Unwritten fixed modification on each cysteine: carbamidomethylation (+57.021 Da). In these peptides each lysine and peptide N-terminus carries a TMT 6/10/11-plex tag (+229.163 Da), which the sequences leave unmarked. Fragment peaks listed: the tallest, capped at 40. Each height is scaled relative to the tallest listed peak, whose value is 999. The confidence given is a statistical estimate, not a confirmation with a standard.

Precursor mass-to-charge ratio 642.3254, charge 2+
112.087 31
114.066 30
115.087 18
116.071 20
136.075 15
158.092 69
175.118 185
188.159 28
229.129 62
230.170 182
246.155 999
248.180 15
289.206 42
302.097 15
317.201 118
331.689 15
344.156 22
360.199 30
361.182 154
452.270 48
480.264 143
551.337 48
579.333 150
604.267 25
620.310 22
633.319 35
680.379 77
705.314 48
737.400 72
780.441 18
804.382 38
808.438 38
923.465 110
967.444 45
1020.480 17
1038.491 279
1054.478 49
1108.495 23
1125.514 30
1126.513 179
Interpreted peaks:
y2	246.155
b8	1038.491
y1	175.118
intact tag	230.170
y3	361.182
b3	579.333
b2	480.264
b1	317.201
b7	923.465
b4	680.379
b5	737.400
y1-17	158.092
y2-17	229.129
y7	705.314
a3	551.337
a2	452.270
y9	967.444
a1	289.206
y8	804.382
b6	808.438
precursor-18^2+	633.319
Imm-R-17	112.087
y6	604.267
y3-17	344.156
a6	780.441
b8-18	1020.480
Imm-Y	136.075
int ADD	302.097
Likeliest peptide: SYVTGADDAR (0.99)
Mods: only the fixed ones
Molecular formula: C51[13C]4H87N14[15N]O20
Protein match: glutamyl aminopeptidase (NEMVEDRAFT_v1g207110, A7S5H5)
Position in protein: 329-338
Species: Nematostella vectensis
Stretches of unproven order: none

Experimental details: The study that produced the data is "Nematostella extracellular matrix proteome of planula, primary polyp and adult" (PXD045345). The sample was obtained from Nematostella vectensis. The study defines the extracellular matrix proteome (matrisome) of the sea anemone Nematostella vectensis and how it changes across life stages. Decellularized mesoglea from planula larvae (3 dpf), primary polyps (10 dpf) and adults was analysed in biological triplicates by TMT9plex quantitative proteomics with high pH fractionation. Sample conditions: material: decellularized mesoglea (extracellular matrix). Proteins were subjected to digestion with trypsin. The peptides were measured on Q Exactive.